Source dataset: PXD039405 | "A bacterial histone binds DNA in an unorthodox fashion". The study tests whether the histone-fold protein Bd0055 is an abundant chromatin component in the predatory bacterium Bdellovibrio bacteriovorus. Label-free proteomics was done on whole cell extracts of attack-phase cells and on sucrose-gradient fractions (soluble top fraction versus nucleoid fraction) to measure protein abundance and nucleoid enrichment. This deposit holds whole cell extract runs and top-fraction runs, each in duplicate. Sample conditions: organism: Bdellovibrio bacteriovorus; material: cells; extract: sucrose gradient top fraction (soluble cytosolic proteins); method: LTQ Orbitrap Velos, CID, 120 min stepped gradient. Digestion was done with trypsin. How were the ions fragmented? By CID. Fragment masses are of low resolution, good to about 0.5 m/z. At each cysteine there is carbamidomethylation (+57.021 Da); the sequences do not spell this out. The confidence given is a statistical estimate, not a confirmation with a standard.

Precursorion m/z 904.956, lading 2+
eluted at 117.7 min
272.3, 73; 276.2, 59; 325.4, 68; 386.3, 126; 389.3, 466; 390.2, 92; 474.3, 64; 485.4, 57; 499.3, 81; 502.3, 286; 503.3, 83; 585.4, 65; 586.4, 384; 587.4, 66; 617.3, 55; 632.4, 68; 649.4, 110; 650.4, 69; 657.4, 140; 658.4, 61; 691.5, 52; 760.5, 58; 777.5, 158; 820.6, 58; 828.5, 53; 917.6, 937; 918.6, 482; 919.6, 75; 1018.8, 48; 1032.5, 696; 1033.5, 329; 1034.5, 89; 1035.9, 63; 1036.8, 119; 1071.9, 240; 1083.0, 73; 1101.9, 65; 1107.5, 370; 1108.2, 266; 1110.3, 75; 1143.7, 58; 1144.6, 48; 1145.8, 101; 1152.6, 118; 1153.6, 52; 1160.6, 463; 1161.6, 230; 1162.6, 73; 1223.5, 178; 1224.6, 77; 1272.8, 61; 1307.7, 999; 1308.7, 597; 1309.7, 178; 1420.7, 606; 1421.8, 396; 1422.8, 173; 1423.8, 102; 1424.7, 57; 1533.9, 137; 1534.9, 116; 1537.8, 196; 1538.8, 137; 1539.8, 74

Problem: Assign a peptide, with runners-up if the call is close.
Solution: M[Oxidation]QIIFQDPYASLNPR
Reliability: 0.99

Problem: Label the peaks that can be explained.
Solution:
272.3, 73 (y2+); 276.2, 59 (b2+); 325.4, 68 (?); 386.3, 126 (y3+); 389.3, 466 (b3+); 390.2, 92 (b3+ iso1); 474.3, 64 (a4+); 485.4, 57 (b4-NH3+); 499.3, 81 (y4+); 502.3, 286 (b4+); 503.3, 83 (b4+ iso1); 585.4, 65 (?); 586.4, 384 (y5+); 587.4, 66 (y5+ iso1); 617.3, 55 (?); 632.4, 68 (b5-NH3+); 649.4, 110 (b5+); 650.4, 69 (?); 657.4, 140 (y6+); 658.4, 61 (y6+ iso1); 691.5, 52 (?); 760.5, 58 (b6-NH3+); 777.5, 158 (b6+); 820.6, 58 (y7+); 828.5, 53 (?); 917.6, 937 (y8+); 918.6, 482 (y8+ iso1); 919.6, 75 (?); 1018.8, 48 (?); 1032.5, 696 (y9+); 1033.5, 329 (y9+ iso1); 1034.5, 89 (?); 1035.9, 63 (?); 1036.8, 119 (?); 1071.9, 240 (?); 1083.0, 73 (?); 1101.9, 65 (?); 1107.5, 370 (?); 1108.2, 266 (?); 1110.3, 75 (?); 1143.7, 58 (y10-NH3+); 1144.6, 48 (y10-NH3+ iso1); 1145.8, 101 (?); 1152.6, 118 (b9+); 1153.6, 52 (b9+ iso1); 1160.6, 463 (y10+); 1161.6, 230 (y10+ iso1); 1162.6, 73 (?); 1223.5, 178 (b10+); 1224.6, 77 (b10+ iso1); 1272.8, 61 (?); 1307.7, 999 (y11+); 1308.7, 597 (y11+ iso1); 1309.7, 178 (?); 1420.7, 606 (y12+); 1421.8, 396 (y12+ iso1); 1422.8, 173 (?); 1423.8, 102 (b12+); 1424.7, 57 (b12+ iso1); 1533.9, 137 (y13+); 1534.9, 116 (y13+ iso1); 1537.8, 196 (b13+); 1538.8, 137 (b13+ iso1); 1539.8, 74 (?)

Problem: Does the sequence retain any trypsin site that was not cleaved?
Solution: No, none.